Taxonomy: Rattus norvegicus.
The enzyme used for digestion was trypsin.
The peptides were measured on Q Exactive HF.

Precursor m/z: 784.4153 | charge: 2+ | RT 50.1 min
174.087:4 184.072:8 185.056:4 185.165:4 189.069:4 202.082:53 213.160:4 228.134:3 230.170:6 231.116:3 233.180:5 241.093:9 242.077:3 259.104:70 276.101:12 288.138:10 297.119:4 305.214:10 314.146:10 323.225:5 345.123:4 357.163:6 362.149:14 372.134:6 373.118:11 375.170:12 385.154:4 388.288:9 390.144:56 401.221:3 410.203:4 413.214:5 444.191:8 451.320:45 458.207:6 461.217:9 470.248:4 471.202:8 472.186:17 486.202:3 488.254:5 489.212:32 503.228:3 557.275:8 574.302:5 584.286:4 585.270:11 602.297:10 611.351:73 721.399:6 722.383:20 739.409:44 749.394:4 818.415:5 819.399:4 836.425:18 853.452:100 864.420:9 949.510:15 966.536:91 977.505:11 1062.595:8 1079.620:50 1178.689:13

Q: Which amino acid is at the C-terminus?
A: Lysine, i.e. K.

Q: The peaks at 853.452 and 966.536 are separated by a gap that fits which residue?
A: Subtraction gives 113.084, which matches the residue mass of leucine or isoleucine (L/I) (113.084).

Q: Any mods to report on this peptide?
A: Yes, the peptide carries carbamidomethylation on C10 and a TMTpro tag on K11.

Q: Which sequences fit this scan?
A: NSGMVILNQC[Carbamidomethyl]K[TMTpro], probability 99%

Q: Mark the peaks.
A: 174.087 a2, 184.072 b2-18, 185.056 b2-17, 185.165 internal VI-28, 189.069 internal GM, 202.082 b2, 213.160 internal VI, 228.134 internal LN, 231.116 internal MV, 241.093 b3-18, 242.077 b3-17, 259.104 b3, 276.101 internal SGM, 288.138 internal GMV, 305.214 tag ion, 362.149 a4, 372.134 b4-18, 373.118 b4-17, 375.170 internal SGMV, 390.144 b4, 401.221 internal GMVI, 451.320 y1, 461.217 a5, 471.202 b5-18, 472.186 b5-17, 489.212 b5, 574.302 a6, 584.286 b6-18, 585.270 b6-17, 602.297 b6, 611.351 y2, 721.399 y3-18, 722.383 y3-17, 739.409 y3, 836.425 y4-17, 853.452 y4, 949.510 y5-17, 966.536 y5, 1062.595 y6-17, 1079.620 y6, 1178.689 y7

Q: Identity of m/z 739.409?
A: Assignment for m/z 739.409: y3, i.e. the last 3 residues (QCK), charge 1+.

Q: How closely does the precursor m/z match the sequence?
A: With a calculated m/z of 784.4164, the error comes to -1.4 ppm.

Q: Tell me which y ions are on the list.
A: y1, y2, y3, y4, y5, y6 and y7.